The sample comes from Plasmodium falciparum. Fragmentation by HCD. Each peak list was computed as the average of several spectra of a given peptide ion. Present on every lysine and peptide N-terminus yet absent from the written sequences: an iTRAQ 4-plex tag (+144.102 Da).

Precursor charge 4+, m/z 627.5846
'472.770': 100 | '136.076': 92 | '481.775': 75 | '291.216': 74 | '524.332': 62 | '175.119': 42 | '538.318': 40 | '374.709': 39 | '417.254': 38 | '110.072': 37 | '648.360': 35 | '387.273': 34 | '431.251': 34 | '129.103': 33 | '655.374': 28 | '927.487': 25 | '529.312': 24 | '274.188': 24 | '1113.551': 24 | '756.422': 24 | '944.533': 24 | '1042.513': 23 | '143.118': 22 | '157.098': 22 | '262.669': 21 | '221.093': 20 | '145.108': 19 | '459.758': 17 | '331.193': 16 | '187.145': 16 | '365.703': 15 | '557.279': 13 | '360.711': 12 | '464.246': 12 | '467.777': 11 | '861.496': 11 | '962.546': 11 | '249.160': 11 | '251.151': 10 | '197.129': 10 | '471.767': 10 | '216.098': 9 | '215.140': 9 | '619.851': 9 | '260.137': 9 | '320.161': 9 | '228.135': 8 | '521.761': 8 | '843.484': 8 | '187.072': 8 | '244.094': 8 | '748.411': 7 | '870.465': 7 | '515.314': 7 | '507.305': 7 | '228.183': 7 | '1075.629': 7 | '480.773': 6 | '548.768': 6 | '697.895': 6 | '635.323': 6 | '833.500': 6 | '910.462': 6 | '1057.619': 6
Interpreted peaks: 110.072 is imm(H) | 129.103 is internal-GV-CO | 136.076 is imm(Y) | 145.108 is whole tag | 157.098 is internal-GV | 175.119 is y1+ | 187.072 is internal-AD | 187.145 is internal-LT-CO | 197.129 is internal-LT-H2O | 215.140 is internal-LT | 216.098 is internal-NT | 221.093 is internal-YG | 228.135 is internal-GVA | 244.094 is internal-ADG | 251.151 is internal-HL | 260.137 is b1+ | 262.669 is y4++ | 274.188 is y2+ | 320.161 is internal-YGV | 331.193 is b3++ | 365.703 is b4-H2O++ | 374.709 is b4++ | 387.273 is y3+ | 431.251 is b5++ | 464.246 is y8++ | 472.770 is b6-H2O++ | 481.775 is b6++ | 507.305 is y4-NH3+ | 515.314 is b2-NH3+ | 521.761 is y9++ | 524.332 is y4+ | 529.312 is b7-H2O++ | 538.318 is b7++ | 548.768 is y10-NH3++ | 557.279 is y10++ | 619.851 is b8++ | 635.323 is y12++ | 648.360 is b9++ | 655.374 is y5+ | 697.895 is b10++ | 748.411 is b4+ | 756.422 is y6+ | 833.500 is a5+ | 843.484 is b5-H2O+ | 861.496 is b5+ | 870.465 is y7+ | 910.462 is y8-NH3+ | 927.487 is y8+ | 944.533 is b6-H2O+ | 962.546 is b6+ | 1042.513 is y9+ | 1057.619 is b7-H2O+ | 1075.629 is b7+ | 1113.551 is y10+
Peptide call: DKESLTLYGVADGNTMHLVR
Confidence: 99%
Modifications: only the fixed ones
Theoretical neutral mass: 2506.3093 Da